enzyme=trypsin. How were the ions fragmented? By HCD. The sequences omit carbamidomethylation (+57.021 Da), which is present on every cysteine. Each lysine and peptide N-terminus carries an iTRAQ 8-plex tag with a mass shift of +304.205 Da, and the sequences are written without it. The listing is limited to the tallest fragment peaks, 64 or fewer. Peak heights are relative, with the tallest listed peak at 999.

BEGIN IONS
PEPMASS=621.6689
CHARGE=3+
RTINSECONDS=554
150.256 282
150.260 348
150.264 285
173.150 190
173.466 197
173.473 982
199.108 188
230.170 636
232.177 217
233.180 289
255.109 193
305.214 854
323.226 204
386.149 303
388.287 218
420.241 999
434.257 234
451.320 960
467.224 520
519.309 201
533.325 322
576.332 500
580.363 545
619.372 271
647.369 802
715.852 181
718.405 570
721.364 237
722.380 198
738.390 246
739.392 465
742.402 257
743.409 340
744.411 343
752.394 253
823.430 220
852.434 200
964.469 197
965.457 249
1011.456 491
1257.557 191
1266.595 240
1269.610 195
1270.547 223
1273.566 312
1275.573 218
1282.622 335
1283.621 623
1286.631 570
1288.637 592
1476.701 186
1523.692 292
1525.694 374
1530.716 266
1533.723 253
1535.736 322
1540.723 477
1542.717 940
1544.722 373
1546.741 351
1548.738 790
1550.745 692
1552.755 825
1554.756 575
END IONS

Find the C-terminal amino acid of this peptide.
Lysine, K.

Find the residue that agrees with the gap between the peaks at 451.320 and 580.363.
A residue mass of 129.043, that of glutamate (E), matches the observed gap of 129.043.

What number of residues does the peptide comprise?
Number of residues: 11.

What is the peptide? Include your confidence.
#1 DVGAAMDRYEK	firm

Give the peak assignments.
| m/z | ion |
|---|---|
| 451.32 | y1 +K |
| 580.36 | y2 +E |
| 722.38 | y10^2 |
| 420.24 | b1 +D |
| 519.31 | b2 +V |
| 576.33 | b3 +G |
| 647.37 | b4 +A |
| 718.41 | b5 +A |
| 964.47 | b7 +MD |
| 1283.62 | b9 +RY |
| 1266.60 | b9-NH3 |
| 619.37 | a4 |
| 305.21 | cleaved tag |

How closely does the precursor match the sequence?
Calculated m/z 621.6679 implies an error of +1.7 ppm.